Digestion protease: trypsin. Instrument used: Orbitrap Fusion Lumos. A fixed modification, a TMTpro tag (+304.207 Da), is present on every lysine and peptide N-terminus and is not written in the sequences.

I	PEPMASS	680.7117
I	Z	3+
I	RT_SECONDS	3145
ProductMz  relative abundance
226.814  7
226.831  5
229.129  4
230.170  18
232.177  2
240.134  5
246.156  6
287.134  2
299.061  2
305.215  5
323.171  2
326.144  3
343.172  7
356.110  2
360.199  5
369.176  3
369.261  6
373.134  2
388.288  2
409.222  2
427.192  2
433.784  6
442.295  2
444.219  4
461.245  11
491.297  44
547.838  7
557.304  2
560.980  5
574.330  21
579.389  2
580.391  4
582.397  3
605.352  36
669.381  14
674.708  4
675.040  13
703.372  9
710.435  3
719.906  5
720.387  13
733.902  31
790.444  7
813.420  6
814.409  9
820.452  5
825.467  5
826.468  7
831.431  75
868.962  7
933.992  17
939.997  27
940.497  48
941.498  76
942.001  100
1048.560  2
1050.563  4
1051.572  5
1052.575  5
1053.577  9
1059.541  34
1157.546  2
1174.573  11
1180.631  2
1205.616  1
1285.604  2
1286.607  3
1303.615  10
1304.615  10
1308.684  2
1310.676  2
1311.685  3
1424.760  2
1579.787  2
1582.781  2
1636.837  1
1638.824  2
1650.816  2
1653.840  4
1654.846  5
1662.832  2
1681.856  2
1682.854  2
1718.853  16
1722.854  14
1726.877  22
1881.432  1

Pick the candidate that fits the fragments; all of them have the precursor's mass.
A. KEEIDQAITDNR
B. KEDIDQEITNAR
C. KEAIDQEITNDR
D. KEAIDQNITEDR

Answer: B
Matched b and y ions stand at 4 for A, 17 for B, 4 for C and 4 for D.

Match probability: 99%
Assignments:
mz,ion
831.431,y7
491.297,b3^2+
605.352,b5^2+
1059.541,y9
733.902,b7^2+
574.330,y5
669.381,b6^2+
675.040,precursor-NH3^3+
461.245,y4
1174.573,y10
1304.615,y11 isotope
1303.615,y11
814.409,y7-NH3
703.372,y6
547.838,b4^2+
790.444,b8^2+
343.172,y3-NH3
433.784,b2^2+
369.261,b1^2+
246.156,y2
813.420,y7-H2O
360.199,y3
305.215,whole tag
444.219,y4-NH3
674.708,precursor-H2O^3+
229.129,y2-NH3
1286.607,y11-H2O isotope
1285.604,y11-H2O
1157.546,y10-NH3
287.134,internal TNA
557.304,y5-NH3
373.134,internal DQE